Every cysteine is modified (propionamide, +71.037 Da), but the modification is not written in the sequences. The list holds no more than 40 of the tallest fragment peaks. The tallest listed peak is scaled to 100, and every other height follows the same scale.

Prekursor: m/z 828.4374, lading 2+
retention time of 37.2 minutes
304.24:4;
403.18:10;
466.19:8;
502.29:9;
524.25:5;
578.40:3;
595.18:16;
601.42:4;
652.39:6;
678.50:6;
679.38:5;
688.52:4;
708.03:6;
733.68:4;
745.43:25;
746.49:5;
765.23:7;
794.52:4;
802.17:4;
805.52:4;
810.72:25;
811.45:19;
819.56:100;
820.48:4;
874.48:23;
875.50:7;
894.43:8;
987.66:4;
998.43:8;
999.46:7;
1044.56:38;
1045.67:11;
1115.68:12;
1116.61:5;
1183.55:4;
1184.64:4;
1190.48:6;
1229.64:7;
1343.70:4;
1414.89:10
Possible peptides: {"QIANNAGLEGSVVVER": 0.99}
PTMs: none | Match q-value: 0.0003
Annotated peaks: 304.24 y2; 403.18 y3; 502.29 y4; 601.42 y5; 688.52 y6; 745.43 y7; 874.48 y8; 987.66 y9; 1044.56 y10; 1115.68 y11; 1229.64 y12; 1343.70 y13; 1414.89 y14; 708.03 y14 2+; 524.25 b5-NH3; 595.18 b6-NH3; 652.39 b7-NH3; 894.43 b9-NH3; 819.56 precursor-H2O 2+; 746.49 y7 isotope; 875.50 y8 isotope; 1045.67 y10 isotope; 1116.61 y11 isotope

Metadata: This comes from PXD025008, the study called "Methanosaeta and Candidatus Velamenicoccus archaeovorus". Digestion was done with trypsin. Acquired on LTQ Orbitrap Velos with CID. Low-resolution MS/MS; allow 0.5 m/z on fragment masses.